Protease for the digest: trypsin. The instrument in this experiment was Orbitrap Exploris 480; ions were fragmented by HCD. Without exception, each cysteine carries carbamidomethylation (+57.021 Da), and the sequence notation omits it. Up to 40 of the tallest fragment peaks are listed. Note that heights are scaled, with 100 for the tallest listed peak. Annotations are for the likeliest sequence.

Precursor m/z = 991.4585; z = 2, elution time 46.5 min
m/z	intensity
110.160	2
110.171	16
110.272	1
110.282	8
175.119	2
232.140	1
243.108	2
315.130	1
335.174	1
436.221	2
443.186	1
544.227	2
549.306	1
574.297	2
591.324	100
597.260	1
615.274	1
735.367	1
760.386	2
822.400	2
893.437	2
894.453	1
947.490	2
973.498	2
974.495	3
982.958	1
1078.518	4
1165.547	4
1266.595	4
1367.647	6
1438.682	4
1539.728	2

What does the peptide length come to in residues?
20 residues long.

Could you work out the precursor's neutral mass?
First m/z − 1.00728, then × 2: 1980.902 Da.

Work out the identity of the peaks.
335.174,y3 +GMK
436.221,y4 +T
549.306,y5 +L
735.367,y7 +GE
822.400,y8 +S
893.437,y9 +A
1078.518,y11 +GQ
1165.547,y12 +S
1266.595,y13 +T
1367.647,y14 +T
1438.682,y15 +A
1539.728,y16 +T
315.130,b3 +AEN
443.186,b4 +Q
615.274,b6 +TA
597.260,b6-H2O

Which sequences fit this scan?
1. AENQTATTSGQASGELTGMK (near certain)

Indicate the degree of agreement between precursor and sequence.
Since the calculated m/z is 991.4602, the error works out to -1.7 ppm.

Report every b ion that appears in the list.
b3, b4 and b6.